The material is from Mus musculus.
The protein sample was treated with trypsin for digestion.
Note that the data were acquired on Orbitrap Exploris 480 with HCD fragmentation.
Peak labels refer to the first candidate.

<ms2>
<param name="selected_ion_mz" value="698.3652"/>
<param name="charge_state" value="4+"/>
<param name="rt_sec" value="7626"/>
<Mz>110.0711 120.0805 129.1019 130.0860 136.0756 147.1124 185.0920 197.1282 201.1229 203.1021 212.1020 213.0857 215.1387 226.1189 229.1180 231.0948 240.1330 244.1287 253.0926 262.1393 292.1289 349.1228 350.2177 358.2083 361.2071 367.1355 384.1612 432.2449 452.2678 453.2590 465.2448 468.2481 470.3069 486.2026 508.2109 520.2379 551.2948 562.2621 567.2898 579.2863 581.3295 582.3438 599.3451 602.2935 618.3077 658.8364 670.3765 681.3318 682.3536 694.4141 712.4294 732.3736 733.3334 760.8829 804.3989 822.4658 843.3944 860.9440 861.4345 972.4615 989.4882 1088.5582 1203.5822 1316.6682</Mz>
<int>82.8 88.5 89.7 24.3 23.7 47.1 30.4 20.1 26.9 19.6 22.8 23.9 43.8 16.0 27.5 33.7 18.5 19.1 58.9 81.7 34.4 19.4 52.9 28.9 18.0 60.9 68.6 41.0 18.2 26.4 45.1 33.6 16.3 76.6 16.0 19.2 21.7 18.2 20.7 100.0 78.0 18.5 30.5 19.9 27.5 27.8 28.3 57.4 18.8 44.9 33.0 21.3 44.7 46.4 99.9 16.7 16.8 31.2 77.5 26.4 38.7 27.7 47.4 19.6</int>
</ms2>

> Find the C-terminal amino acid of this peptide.
Lysine, written K.

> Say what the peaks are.
imm. F = 120.0805, y1-H2O = 129.1019, y1-NH3 = 130.0860, y1 = 147.1124, internal LS = 201.1229, a2 = 215.1387, internal DL = 229.1180, y2-H2O = 244.1287, y2 = 262.1393, internal SGF = 292.1289, y3 = 361.2071, y4 = 432.2449, b4-H2O = 468.2481, b5-H2O = 581.3295, b5 = 599.3451, y11 2+ = 602.2935, y6 = 618.3077, y12 2+ = 658.8364, b6-H2O = 694.4141, b6 = 712.4294, y13 2+ = 732.3736, y7 = 733.3334, y14 2+ = 760.8829, y15 2+ = 804.3989, b7-H2O = 822.4658, y16 2+ = 860.9440, y8 = 861.4345, y9-NH3 = 972.4615, y9 = 989.4882, y10 = 1088.5582, y11 = 1203.5822, y12 = 1316.6682

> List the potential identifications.
ELKDLLQTELSGFLDVQKDADAVDK
Posterior probability: 99%
Could also be: none

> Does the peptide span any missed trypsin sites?
Yes: after K3 and K18 (2 in all).